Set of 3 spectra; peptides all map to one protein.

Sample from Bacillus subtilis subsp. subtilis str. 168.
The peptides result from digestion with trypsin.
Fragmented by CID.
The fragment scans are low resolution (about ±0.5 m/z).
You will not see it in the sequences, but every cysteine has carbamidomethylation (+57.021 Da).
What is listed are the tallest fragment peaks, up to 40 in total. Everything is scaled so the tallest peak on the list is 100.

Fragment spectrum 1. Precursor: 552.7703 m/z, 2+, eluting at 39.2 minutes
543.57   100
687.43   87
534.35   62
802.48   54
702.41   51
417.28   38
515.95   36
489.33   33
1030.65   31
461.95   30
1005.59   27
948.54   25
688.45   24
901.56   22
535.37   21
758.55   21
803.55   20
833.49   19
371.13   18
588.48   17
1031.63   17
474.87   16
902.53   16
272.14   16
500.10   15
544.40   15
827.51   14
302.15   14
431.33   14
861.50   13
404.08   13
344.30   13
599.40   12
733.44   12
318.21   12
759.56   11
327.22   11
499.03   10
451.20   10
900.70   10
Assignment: VGDMNVNVEK
P(correct): 99%
Annotation:
543.57   100 "precursor-H2O 2+"
687.43   87 "?"
534.35   62 "?"
802.48   54 "?"
702.41   51 "y6"
417.28   38 "y7 2+"
515.95   36 "?"
489.33   33 "y4"
1030.65   31 "?"
461.95   30 "?"
1005.59   27 "y9"
948.54   25 "y8"
688.45   24 "?"
901.56   22 "?"
535.37   21 "?"
758.55   21 "?"
803.55   20 "?"
833.49   19 "y7"
371.13   18 "?"
588.48   17 "y5"
1031.63   17 "?"
474.87   16 "y8 2+"
902.53   16 "?"
272.14   16 "b3"
500.10   15 "?"
544.40   15 "?"
827.51   14 "?"
302.15   14 "?"
431.33   14 "?"
861.50   13 "?"
404.08   13 "?"
344.30   13 "?"
599.40   12 "b6-NH3"
733.44   12 "?"
318.21   12 "?"
759.56   11 "?"
327.22   11 "?"
499.03   10 "?"
451.20   10 "?"
900.70   10 "?"

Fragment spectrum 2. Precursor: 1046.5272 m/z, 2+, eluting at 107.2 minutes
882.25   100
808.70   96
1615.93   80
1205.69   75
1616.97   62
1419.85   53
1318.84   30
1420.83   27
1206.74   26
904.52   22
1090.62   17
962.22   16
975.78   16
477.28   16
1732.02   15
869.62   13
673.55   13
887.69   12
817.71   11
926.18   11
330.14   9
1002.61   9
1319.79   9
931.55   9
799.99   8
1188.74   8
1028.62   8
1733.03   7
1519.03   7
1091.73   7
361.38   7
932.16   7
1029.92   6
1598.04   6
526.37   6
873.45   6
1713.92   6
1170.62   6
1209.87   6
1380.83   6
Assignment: TEVFPVTIDDASNQDVTIK
P(correct): 99%
Annotation:
882.25   100 "y16 2+"
808.70   96 "y15 2+"
1615.93   80 "y15"
1205.69   75 "y11"
1616.97   62 "y15 isotope"
1419.85   53 "y13"
1318.84   30 "y12"
1420.83   27 "y13 isotope"
1206.74   26 "y11 isotope"
904.52   22 "y8"
1090.62   17 "y10"
962.22   16 "?"
975.78   16 "y9"
477.28   16 "b4"
1732.02   15 "b16"
869.62   13 "b8-H2O"
673.55   13 "b6"
887.69   12 "b8"
817.71   11 "y7"
926.18   11 "?"
330.14   9 "b3"
1002.61   9 "b9"
1319.79   9 "y12 isotope"
931.55   9 "y17 2+"
799.99   8 "?"
1188.74   8 "?"
1028.62   8 "?"
1733.03   7 "b16 isotope"
1519.03   7 "y14"
1091.73   7 "y10 isotope"
361.38   7 "y3"
932.16   7 "?"
1029.92   6 "?"
1598.04   6 "y15-H2O"
526.37   6 "?"
873.45   6 "?"
1713.92   6 "b16-H2O"
1170.62   6 "b11-H2O"
1209.87   6 "?"
1380.83   6 "?"

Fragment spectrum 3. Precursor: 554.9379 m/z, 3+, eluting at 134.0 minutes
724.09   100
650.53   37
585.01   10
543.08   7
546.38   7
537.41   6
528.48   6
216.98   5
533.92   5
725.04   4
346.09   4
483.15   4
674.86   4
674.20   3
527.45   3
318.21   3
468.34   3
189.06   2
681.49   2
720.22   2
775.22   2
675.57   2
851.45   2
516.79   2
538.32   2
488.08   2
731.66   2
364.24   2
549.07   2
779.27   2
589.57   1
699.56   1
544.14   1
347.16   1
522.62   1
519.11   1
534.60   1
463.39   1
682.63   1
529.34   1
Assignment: DTFMNEMLNVIHAK
P(correct): 99%
Annotation:
724.09   100 "y12 2+"
650.53   37 "y11 2+"
585.01   10 "y10 2+"
543.08   7 "?"
546.38   7 "?"
537.41   6 "?"
528.48   6 "?"
216.98   5 "b2"
533.92   5 "?"
725.04   4 "?"
346.09   4 "b3-H2O"
483.15   4 "?"
674.86   4 "?"
674.20   3 "?"
527.45   3 "?"
318.21   3 "?"
468.34   3 "y4"
189.06   2 "a2"
681.49   2 "y6"
720.22   2 "b6-H2O"
775.22   2 "?"
675.57   2 "?"
851.45   2 "?"
516.79   2 "?"
538.32   2 "?"
488.08   2 "?"
731.66   2 "?"
364.24   2 "?"
549.07   2 "?"
779.27   2 "?"
589.57   1 "?"
699.56   1 "?"
544.14   1 "?"
347.16   1 "?"
522.62   1 "?"
519.11   1 "?"
534.60   1 "?"
463.39   1 "?"
682.63   1 "y6 isotope"
529.34   1 "?"

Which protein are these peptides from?
Uncharacterized ABC transporter substrate-binding lipoprotein YvrC (yvrC, O34805).

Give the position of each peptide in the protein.
TEVFPVTIDDASNQDVTIK (36-54), VGDMNVNVEK (99-108), DTFMNEMLNVIHAK (215-228).

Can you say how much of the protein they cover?
14%, that is 43 of 314 residues.